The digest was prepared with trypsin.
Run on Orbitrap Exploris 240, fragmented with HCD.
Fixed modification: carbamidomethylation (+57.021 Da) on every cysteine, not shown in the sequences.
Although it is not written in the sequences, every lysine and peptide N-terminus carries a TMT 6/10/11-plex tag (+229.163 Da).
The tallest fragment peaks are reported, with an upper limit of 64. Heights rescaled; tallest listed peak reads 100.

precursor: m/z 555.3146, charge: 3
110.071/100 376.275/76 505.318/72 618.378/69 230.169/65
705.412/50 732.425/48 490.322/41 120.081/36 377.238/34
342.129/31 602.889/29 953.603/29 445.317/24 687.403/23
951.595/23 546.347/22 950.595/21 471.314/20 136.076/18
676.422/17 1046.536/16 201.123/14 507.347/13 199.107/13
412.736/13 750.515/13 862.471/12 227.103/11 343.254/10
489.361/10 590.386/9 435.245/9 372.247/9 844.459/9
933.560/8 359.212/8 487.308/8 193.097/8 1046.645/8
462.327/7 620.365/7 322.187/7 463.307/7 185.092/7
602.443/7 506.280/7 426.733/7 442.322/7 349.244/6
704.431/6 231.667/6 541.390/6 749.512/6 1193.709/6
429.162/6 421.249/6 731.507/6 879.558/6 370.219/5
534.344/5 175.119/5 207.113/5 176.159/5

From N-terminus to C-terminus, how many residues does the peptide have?
10 residues.

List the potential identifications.
FIQSPEDLEK
Confidence: confident, 99%

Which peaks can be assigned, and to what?
ion	m/z
immonium F	120.081
intact tag	230.169
int PED	342.129
a1	349.244
y1	376.275
b1	377.238
int SPED	429.162
a2	462.327
y2-H2O	487.308
b2	490.322
y2	505.318
a3	590.386
b3	618.378
b4-H2O	687.403
b4	705.412
y5-H2O	844.459
y5	862.471
b7	1046.536

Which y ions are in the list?
y1, y2 and y5.

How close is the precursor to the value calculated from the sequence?
Against the calculated m/z of 555.3151, the error is -0.9 ppm.

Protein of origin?
Glutathione S-transferase A1 (Gsta1, P13745), residues 34 to 43 (other genes whose proteins hold it: 3).